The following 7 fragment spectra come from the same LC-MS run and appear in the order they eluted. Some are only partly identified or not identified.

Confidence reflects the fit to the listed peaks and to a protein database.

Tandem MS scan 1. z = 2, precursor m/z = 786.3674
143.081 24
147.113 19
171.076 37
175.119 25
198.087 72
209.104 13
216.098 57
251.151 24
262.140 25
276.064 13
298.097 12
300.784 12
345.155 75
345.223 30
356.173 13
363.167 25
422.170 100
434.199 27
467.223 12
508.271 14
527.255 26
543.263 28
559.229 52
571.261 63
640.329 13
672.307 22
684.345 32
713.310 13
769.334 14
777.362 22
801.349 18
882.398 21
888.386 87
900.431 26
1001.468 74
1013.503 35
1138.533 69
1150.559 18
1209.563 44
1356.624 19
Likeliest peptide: (cam)-GTFAHLSELHC(cam)DK 75%
Identified fragments:
- 147.11: y1
- 198.09: b2-H2O
- 209.10: int. AH
- 216.10: b2
- 251.15: int. HL
- 262.14: y2
- 276.06: int. C(cam)D
- 298.10: int. HC(cam)
- 345.16: b3-H2O
- 356.17: int. FAH
- 363.17: b3
- 422.17: y3
- 434.20: b4
- 467.22: int. HLSE
- 543.26: a5
- 559.23: y4
- 571.26: b5
- 672.31: y5
- 684.35: b6
- 713.31: b12 2+
- 777.36: prec-H2O 2+
- 801.35: y6
- 882.40: b8-H2O
- 888.39: y7
- 900.43: b8
- 1001.47: y8
- 1013.50: b9
- 1138.53: y9
- 1150.56: b10
- 1209.56: y10
- 1356.62: y11

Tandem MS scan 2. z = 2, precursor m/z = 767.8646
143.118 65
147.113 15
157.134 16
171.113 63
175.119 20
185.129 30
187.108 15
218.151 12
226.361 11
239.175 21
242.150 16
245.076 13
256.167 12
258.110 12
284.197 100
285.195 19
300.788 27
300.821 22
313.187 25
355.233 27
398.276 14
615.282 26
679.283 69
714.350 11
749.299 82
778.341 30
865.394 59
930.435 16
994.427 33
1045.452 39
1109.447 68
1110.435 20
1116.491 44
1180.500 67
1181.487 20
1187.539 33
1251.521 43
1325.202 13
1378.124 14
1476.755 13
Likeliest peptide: GILAADESVGT(fo)M(ox)GNR 85%
Cleavages seen: 9 of 14; From protein: Fructose-bisphosphate aldolase B (Aldob, P00884); Position in protein: 29-43; Taxon: Rattus norvegicus
Identified fragments:
- 143.12: a2
- 157.13: int. LA-CO
- 171.11: b2
- 175.12: y1
- 185.13: int. LA
- 187.11: int. SV
- 245.08: int. DE
- 256.17: int. LAA
- 258.11: int. AAD
- 284.20: b3
- 355.23: b4
- 615.28: y6-CH4SO
- 679.28: y6
- 714.35: y7-CH4SO
- 778.34: y7
- 865.39: y8
- 994.43: y9
- 1045.45: y10-CH4SO
- 1109.45: y10
- 1116.49: y11-CH4SO
- 1180.50: y11
- 1251.52: y12

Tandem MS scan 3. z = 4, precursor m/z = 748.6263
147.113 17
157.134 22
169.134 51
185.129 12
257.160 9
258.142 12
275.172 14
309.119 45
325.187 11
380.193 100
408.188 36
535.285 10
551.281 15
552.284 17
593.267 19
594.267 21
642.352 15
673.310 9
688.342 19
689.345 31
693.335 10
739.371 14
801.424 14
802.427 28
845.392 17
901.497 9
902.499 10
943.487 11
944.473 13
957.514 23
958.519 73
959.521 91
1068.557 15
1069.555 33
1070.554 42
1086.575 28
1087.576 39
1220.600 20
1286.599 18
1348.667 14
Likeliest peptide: ALN(deam)DHHVYLEGTLLKPNMVTAGHAC(cam)TK 60% / ALNDHHVYLEGTLLKPNMVTAGHAC(cam)TK isolated at M+1 15%
The extra dalton could be deamidation or an isotope peak.
Identified fragments under the best match:
- 147.11: y1
- 157.13: a2
- 185.13: b2
- 408.19: y3
- 673.31: y6
- 845.39: y8
- 944.47: y9
- 1286.60: y12

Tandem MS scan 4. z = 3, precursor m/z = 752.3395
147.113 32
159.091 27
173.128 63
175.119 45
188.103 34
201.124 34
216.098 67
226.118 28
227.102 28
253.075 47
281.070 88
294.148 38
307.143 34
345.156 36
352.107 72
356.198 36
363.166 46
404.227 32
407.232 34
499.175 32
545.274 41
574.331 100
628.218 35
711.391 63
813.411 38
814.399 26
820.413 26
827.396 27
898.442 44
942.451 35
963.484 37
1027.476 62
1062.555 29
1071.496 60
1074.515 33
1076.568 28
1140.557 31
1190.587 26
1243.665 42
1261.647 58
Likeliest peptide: C(pyrocam)HAFEKEWIEC(cam)AHGIGATR 75%
Identified fragments:
- 159.09: imm W
- 175.12: y1
- 253.08: a2
- 281.07: b2
- 352.11: b3
- 356.20: y7 2+
- 404.23: y4
- 499.18: b4
- 574.33: y6
- 628.22: b5
- 711.39: y7
- 814.40: y14 2+
- 942.45: y9
- 1071.50: y10

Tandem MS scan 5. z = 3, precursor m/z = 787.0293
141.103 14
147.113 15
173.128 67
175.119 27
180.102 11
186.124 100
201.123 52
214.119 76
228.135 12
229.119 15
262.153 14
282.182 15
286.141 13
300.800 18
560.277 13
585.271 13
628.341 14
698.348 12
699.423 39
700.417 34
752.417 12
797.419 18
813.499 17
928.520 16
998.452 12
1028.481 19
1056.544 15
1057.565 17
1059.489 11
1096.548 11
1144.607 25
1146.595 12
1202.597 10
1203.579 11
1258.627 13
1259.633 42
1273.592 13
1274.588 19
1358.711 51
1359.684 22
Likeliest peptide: TVYGGGC(cam)SEMLM(ox)AHAVTMLASR isolated at M+1 50% / TVYGGGC(cam)SEM(ox)LMAHAVTMLASR isolated at M+1 5%
These differ only in where the modification sits.
Identified fragments under the best match:
- 173.13: a2
- 175.12: y1
- 201.12: b2
- 262.15: y2
- 560.28: y5-NH3
- 1056.54: y10
- 1203.58: y11

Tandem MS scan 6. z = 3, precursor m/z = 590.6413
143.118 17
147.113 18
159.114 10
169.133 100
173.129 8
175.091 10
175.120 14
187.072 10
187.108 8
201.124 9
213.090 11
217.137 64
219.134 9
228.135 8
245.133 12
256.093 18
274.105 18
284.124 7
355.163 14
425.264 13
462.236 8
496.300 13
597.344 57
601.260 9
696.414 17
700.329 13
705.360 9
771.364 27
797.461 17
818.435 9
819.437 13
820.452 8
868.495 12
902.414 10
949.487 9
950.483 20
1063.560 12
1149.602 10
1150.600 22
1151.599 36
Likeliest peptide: YT(-h2o)PEQVAMATVTALHR 60% / YTPE(-h2o)QVAMATVTALHR 25%
These differ only in where the modification sits.
From protein: Fructose-bisphosphate aldolase B (Aldob, P00884); Position in protein: 244-259; Taxon: Rattus norvegicus
Identified fragments under the best match:
- 175.12: y1
- 355.16: int. PEQ
- 425.26: y3
- 496.30: y4
- 597.34: y5
- 601.26: b5
- 696.41: y6
- 700.33: b6
- 705.36: y13-NH3 2+
- 771.36: b7
- 797.46: y7
- 868.50: y8
- 902.41: b8

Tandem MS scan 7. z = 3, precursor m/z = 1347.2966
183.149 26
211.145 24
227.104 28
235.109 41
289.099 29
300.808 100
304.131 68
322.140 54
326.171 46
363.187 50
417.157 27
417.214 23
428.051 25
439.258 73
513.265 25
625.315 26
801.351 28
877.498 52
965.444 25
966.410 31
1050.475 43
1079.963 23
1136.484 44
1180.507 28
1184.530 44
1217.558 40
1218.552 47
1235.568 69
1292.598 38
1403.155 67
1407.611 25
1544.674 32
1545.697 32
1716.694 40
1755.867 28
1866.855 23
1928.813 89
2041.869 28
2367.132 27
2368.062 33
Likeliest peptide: YASIC(cam)QQN(deam)GLVPIVEPEVLPDGDHDLEHC(cam)QYVSEK 80%
Identified fragments:
- 183.15: int. PI-CO
- 211.15: int. PI
- 227.10: int. EP
- 235.11: b2
- 289.10: int. C(cam)Q
- 304.13: b3-H2O
- 322.14: b3
- 326.17: int. VEP
- 363.19: y3
- 417.16: int. C(cam)QQ
- 417.21: b4-H2O
- 439.26: int. PIVE
- 625.32: y5
- 966.41: b8
- 1050.48: y8
- 1136.48: b10
- 1217.56: b11-H2O
- 1218.55: b11-NH3
- 1235.57: b11
- 1292.60: y10
- 1403.16: y24 2+
- 1407.61: y11
- 1544.67: y12
- 1716.69: y14
- 1928.81: y16
- 2041.87: y17

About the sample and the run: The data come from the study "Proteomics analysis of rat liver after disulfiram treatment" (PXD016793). The sample was sourced from Rattus norvegicus. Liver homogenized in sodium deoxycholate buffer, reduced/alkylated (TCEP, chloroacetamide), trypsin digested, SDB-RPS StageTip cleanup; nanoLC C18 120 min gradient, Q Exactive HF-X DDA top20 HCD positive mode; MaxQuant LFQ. Sample conditions: strain: Sprague-Dawley; material: liver; treatment: none (standard diet alone); dose: 0 mg/kg body weight; medium: standard diet; time: 12 weeks. The sample was digested using trypsin. The fragmentation method was HCD.